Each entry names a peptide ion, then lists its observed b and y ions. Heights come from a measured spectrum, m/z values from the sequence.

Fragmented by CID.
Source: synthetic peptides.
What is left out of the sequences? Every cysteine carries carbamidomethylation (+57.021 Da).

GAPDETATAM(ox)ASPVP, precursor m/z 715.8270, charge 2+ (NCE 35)
215.139	2	y2
226.119	3	b3
312.192	8	y3
341.146	2	b4
399.224	12	y4
470.188	14	b5
470.261	14	y5
571.236	18	b6
617.296	35	y6
642.273	46	b7
688.333	55	y7
743.321	36	b8
789.381	33	y8
814.358	30	b9
860.418	15	y9
961.393	31	b10
961.466	31	y10
1032.430	27	b11
1090.509	4	y11
1119.462	37	b12
1315.583	100	b14

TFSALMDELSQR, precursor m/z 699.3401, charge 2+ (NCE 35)
249.123	10	b2
303.178	5	y2
336.155	5	b3
374.185	1	y6^2
390.210	27	y3
407.193	6	b4
439.705	2	y7^2
496.247	3	y8^2
503.294	17	y4
520.277	21	b5
531.766	1	y9^2
575.282	19	y10^2
632.336	20	y5
648.816	11	y11^2
651.317	13	b6
747.363	54	y6
766.344	6	b7
878.404	100	y7
895.387	5	b8
991.488	97	y8
1008.471	9	b9
1062.525	14	y9
1095.503	4	b10
1149.557	41	y10
1223.561	4	b11
1296.625	1	y11

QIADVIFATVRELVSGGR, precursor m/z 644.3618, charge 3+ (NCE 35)
232.140	1	y2
238.135	1	y5^2
242.150	3	b2
289.162	5	y3
313.187	2	b3
359.198	4	y7^2
376.194	11	y4
428.214	2	b4
437.249	2	y8^2
475.262	19	y5
486.783	8	y9^2
527.282	2	b5
537.307	13	y10^2
572.825	15	y11^2
588.346	7	y6
607.848	1	b11^2
640.366	4	b6
646.359	4	y12^2
672.370	2	b12^2
702.902	79	y13^2
717.389	6	y7
752.436	41	y14^2
778.446	1	b14^2
787.435	1	b7
809.949	28	y15^2
821.962	1	b15^2
845.468	100	y16^2
858.472	3	b8
873.490	1	y8
959.520	2	b9
972.559	1	y9
1058.588	1	b10
1144.643	1	y11
1214.689	1	b11

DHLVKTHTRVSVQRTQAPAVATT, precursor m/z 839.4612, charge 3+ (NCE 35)
253.093	7	b2
292.150	1	y3
297.174	1	b5^2
366.177	16	b3
391.219	1	y4
416.227	1	b7^2
462.256	1	y5
465.246	8	b4
466.751	1	b8^2
508.280	1	y10^2
559.309	9	y6
572.309	1	y11^2
593.341	2	b5
594.336	2	b10^2
630.346	4	y7
637.852	3	b11^2
665.360	1	y13^2
687.386	6	b12^2
694.388	6	b6
751.415	5	b13^2
758.404	4	y8
792.944	3	y15^2
829.466	5	b14^2
831.447	2	b7
859.452	2	y9
879.990	1	b15^2
911.998	10	y17^2
932.495	2	b8
944.019	3	b16^2
962.522	22	y18^2
979.538	41	b17^2
1015.553	2	y10
1026.569	42	y19^2
1028.064	19	b18^2
1063.583	30	b19^2
1076.103	39	y20^2
1088.596	1	b9
1113.117	78	b20^2
1132.645	35	y21^2
1143.612	2	y11
1148.635	100	b21^2
1187.664	1	b10
1199.159	8	b22^2
1201.175	1	y22^2
1242.680	1	y12
1274.696	1	b11
1329.712	1	y13
1373.765	1	b12
1428.781	1	y14
1501.823	1	b13